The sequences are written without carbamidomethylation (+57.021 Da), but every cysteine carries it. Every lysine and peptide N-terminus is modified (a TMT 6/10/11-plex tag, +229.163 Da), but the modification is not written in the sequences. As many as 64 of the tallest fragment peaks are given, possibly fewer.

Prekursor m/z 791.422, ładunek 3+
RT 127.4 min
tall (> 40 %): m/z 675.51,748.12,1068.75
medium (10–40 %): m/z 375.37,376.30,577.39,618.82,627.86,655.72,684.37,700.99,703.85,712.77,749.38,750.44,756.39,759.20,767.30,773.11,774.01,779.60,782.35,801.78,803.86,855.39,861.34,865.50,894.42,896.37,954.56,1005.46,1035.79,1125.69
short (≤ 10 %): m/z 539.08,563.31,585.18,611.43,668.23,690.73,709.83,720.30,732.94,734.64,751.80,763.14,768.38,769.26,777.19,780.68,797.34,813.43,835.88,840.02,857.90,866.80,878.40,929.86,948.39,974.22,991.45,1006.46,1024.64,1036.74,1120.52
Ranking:
* ELPVEVQETLGSIPDDFVR, probability 90%
Cleavages seen: 9 of 18; Protein: Serine/threonine-protein kinase/endoribonuclease IRE1 (Ern1, Q9EQY0); Neutral mass: 2371.244 Da; Stretches of unproven order: E1-V4, E8-T9, P14-R19
Fragment matches:
748.12 y6
712.77 b11^2
618.82 b9-H2O^2
627.86 b9^2
1005.46 y9
756.39 b12^2
803.86 b13-H2O^2
896.37 b6
684.37 b10^2
861.34 y7
703.85 b11-H2O^2
948.39 y8
1024.64 b7
797.34 b5
878.40 b6-H2O
668.23 b4

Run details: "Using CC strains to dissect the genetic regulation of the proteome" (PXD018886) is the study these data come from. The sample was obtained from Mus musculus. Sample conditions: material: liver; strain: Collaborative Cross inbred strains (mixed); mixed: 10 Collaborative Cross mice of both sexes plus pooled reference channel. Protease: trypsin. Recorded with CID fragmentation (instrument: Orbitrap Fusion Lumos). MS2 resolution: low (0.5 m/z tolerance).